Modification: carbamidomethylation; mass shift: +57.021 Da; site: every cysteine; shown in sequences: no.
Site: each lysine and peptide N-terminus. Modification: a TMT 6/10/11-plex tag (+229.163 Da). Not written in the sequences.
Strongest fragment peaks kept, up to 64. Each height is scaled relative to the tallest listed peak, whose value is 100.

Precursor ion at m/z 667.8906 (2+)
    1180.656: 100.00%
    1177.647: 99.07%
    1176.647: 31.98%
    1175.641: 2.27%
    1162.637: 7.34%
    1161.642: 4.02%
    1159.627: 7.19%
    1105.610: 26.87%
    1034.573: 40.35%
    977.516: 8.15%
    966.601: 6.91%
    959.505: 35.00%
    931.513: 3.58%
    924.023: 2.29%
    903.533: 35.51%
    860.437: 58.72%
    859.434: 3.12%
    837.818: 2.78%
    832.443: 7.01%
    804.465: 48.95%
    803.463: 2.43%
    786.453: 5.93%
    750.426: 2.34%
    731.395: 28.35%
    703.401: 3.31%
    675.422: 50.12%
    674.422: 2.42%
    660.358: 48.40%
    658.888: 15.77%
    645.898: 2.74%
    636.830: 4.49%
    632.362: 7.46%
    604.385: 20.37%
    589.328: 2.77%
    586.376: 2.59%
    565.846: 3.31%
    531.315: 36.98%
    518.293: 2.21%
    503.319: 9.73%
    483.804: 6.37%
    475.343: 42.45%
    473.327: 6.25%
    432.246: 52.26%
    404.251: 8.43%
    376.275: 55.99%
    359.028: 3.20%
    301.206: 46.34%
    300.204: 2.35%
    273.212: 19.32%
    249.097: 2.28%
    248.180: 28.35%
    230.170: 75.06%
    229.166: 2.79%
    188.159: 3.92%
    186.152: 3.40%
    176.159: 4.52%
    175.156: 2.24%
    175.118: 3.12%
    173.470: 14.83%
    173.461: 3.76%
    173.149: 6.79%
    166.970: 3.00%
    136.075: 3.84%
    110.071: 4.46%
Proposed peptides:
  AMVEAEVK	0.99
Mods: only the fixed ones | Chemical formula: C53[13C]8H105N11[15N]2O17S | Theoretical neutral mass: 1333.7681 Da | Mass error: -1.1 ppm | Explained intensity: 64% | Backbone bonds with an ion: 7 of 7 | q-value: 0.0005 | Observed mass: 1333.767 Da
Peaks accounted for: 376.275 [y1]; 475.343 [y2]; 604.385 [y3]; 675.422 [y4]; 804.465 [y5]; 903.533 [y6]; 1034.573 [y7]; 301.206 [b1]; 432.246 [b2]; 531.315 [b3]; 660.358 [b4]; 731.395 [b5]; 860.437 [b6]; 959.505 [b7]; 586.376 [y3-H2O]; 786.453 [y5-H2O]; 273.212 [a1]; 404.251 [a2]; 503.319 [a3]; 632.362 [a4]; 703.401 [a5]; 832.443 [a6]; 931.513 [a7]; 658.888 [precursor-H2O++]; 230.170 [tag ion]

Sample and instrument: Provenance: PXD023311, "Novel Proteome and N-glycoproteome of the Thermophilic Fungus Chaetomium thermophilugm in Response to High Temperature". The biological source of the sample is Thermochaetoides thermophila. Sample conditions: strain: CGMCC 3.17990; material: mycelium; medium: CCM medium; time: 3 days growth; temperature: 30, 50 and 55 °C mixed in one TMT set; fraction: 11. The proteins had been digested by trypsin. The peptide ions were fragmented by HCD; the mass spectrometer was Q Exactive Plus.